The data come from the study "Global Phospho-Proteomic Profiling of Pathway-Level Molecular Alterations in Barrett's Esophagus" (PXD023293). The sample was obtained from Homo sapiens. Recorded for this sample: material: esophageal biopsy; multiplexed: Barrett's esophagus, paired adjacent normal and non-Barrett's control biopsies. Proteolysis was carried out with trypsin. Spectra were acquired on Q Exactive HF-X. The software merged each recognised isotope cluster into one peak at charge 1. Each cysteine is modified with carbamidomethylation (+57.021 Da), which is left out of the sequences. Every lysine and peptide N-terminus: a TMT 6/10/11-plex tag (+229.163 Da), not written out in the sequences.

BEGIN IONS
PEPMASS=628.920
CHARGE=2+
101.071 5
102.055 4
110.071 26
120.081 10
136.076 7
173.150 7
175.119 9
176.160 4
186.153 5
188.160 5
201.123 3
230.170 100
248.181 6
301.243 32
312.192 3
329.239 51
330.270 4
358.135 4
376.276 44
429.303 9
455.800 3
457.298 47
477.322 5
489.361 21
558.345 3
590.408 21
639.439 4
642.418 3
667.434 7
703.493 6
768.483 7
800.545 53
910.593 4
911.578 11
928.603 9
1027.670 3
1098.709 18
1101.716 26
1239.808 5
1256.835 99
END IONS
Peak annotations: 230.170 = tag ion, 1256.835 = p, 800.545 = y5, 329.239 = b1, 457.298 = b2, 376.276 = y1, 301.243 = a1, 489.361 = y2, 590.408 = y3, 911.578 = y6-NH3, 429.303 = a2, 928.603 = y6, 768.483 = b5, 667.434 = b4, 703.493 = y4, 101.071 = Imm-Q, 910.593 = y6-H2O, 639.439 = a4, 312.192 = internal PLT, 455.800 = y6-H2O 2+
ID: VQPLTLK
Certainty: high, 99%
PTMs: only the fixed ones
Share of listed intensity explained: 77%
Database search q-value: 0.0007
Taxon: Homo sapiens